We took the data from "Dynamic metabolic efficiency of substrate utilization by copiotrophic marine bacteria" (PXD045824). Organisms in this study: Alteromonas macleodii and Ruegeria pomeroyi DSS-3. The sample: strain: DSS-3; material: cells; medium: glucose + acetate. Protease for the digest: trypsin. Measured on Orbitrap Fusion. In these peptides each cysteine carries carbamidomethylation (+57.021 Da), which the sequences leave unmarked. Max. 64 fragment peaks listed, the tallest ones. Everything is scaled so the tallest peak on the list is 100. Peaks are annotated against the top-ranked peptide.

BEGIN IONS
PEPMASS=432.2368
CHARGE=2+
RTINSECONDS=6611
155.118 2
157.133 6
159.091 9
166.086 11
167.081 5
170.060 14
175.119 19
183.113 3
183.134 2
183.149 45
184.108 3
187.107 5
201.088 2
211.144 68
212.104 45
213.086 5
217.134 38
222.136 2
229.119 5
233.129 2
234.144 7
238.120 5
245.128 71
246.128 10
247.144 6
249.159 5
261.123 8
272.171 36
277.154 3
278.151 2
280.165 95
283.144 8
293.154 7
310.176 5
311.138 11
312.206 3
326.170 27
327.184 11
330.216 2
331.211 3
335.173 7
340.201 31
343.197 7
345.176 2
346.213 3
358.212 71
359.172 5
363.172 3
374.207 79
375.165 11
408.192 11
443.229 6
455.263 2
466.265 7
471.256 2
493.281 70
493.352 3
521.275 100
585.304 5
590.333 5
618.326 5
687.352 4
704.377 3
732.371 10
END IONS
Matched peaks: 343.197 y3; 245.128 b2; 358.212 b3; 521.275 b4; 618.326 b5; 732.371 b6; 229.119 y2-NH3; 326.170 y3-NH3; 340.201 b3-H2O; 217.134 a2; 330.216 a3; 493.281 a4; 590.333 a5; 704.377 a6; 374.207 int(PIY); 375.165 int(YPN); 471.256 int(PIYP); 585.304 int(PIYPN)
What it could be:
1. FPIYPNL | probable
Formula: C44H62N8O10; Theoretical neutral mass: 862.4589 Da; Mass error: +0.2 ppm; Share of listed intensity explained: 51%; Protein's organism: Ruegeria pomeroyi; Precursor neutral mass: 862.459 Da; Residues the ladder does not order: F1-P2